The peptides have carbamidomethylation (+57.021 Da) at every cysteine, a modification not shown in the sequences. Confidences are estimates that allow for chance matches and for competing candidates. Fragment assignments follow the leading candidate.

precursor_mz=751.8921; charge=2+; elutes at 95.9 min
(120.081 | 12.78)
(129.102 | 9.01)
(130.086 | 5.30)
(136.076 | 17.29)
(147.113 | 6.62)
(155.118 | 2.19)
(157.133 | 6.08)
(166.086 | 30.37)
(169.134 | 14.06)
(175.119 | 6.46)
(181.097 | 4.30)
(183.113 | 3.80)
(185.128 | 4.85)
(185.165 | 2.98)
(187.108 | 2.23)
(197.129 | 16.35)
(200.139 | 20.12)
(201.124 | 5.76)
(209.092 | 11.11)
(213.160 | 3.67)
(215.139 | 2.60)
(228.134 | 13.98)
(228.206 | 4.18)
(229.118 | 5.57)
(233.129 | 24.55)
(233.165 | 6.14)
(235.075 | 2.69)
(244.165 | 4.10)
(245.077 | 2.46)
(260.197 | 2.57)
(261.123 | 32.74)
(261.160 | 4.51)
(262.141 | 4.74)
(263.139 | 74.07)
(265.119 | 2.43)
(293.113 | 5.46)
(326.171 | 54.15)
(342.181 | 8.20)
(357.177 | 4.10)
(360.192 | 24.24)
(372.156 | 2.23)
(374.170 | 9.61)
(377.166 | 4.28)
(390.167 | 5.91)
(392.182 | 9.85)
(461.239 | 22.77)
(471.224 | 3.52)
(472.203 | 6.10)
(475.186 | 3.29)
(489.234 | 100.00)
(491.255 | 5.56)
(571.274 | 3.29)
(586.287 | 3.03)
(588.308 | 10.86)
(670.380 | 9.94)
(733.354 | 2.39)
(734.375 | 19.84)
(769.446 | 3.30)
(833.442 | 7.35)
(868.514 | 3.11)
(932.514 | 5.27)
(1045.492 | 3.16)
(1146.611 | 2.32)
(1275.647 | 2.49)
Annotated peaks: 147.113 y1 +K; 260.197 y2 +I; 734.375 y6; 833.442 y7 +V; 932.514 y8 +V; 1146.611 y10 +DV; 1275.647 y11 +E; 228.134 b2 +NL; 357.177 b3 +E; 472.203 b4 +D; 571.274 b5 +V; 129.102 y1-H2O; 130.086 y1-NH3; 670.380 y6-CH4SO; 769.446 y7-CH4SO; 868.514 y8-CH4SO; 200.139 a2
Possible identities:
1) NLEDVVVPTM[Oxidation]EIK (confidence 0.90)
Calculated monoisotopic mass: 1501.7698 Da | Mass error: -0.1 ppm | Explained intensity: 17% | Cleavages seen: 8 of 12 | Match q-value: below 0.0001 | Source protein: Serine-protein kinase ATM (ATM, Q13315) | Organism: Homo sapiens | Neutral mass: 1501.770 Da

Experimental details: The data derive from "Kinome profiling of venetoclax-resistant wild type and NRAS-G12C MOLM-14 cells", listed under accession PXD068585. Taxonomy: Homo sapiens. Cell lysates (1 mg protein) enriched on multiplexed kinase inhibitor beads, eluted, reduced/alkylated, trypsin digested, C18 desalted; 120-min C18 nanoLC gradient, Orbitrap DDA (HCD, 20 dependent scans). Experimental condition: strain: MOLM-14; material: cells; genotype: NRAS G12C; extract: multiplexed kinase inhibitor bead enrichment. Proteins were proteolysed with trypsin. Instrument: Q Exactive HF (fragmentation by HCD).